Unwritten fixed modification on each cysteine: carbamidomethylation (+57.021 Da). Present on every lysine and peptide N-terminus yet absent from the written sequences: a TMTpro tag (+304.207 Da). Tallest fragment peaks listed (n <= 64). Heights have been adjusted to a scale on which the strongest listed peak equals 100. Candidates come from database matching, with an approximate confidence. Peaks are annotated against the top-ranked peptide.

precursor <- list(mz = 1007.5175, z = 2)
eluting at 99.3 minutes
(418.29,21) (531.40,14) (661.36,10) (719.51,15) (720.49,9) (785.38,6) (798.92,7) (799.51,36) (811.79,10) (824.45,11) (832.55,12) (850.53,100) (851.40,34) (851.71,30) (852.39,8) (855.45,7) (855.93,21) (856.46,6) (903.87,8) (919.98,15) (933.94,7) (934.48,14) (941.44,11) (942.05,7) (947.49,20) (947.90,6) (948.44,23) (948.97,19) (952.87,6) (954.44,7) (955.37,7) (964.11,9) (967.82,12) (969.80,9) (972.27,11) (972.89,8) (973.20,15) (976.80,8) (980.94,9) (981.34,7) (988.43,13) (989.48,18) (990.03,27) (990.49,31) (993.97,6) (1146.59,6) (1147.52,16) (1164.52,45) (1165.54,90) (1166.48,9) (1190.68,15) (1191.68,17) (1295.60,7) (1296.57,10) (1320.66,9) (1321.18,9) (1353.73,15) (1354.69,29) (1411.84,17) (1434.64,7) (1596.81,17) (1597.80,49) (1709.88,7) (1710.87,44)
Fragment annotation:
  850.53 b5
  1164.52 y11
  851.40 b5 iso1
  418.29 y4 or b1
  947.49 b6
  1596.81 y15 or b12
  1147.52 y11-NH3
  1190.68 b9
  719.51 b4
  1353.73 b10
  531.40 b2
  832.55 b5-H2O
  824.45 y7
  661.36 y6
  720.49 b4 iso1
  1709.88 b13
  1295.60 y12
  1146.59 y11-H2O
Best match: ILSTMPGGEYGWLQGT
Confidence in the match: 99%
Precursor error: +0.1 ppm
Explained intensity: 34%
Cleavages seen: 7 of 15
Source protein: Secreted subtilisin-like protease (KY5_1731, A0A291Q4X0)
Protein positions: 419-434
Observed mass: 2013.020 Da
Order not fixed by the main ion series: I1-L2, S3-T4, G7-E9, G11-L13, Q14-T16

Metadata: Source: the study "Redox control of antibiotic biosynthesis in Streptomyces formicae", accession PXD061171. Species sampled: Streptomyces formicae. Protease: trypsin. Acquired on Orbitrap Eclipse with CID. Fragment masses are of low resolution, good to about 0.5 m/z.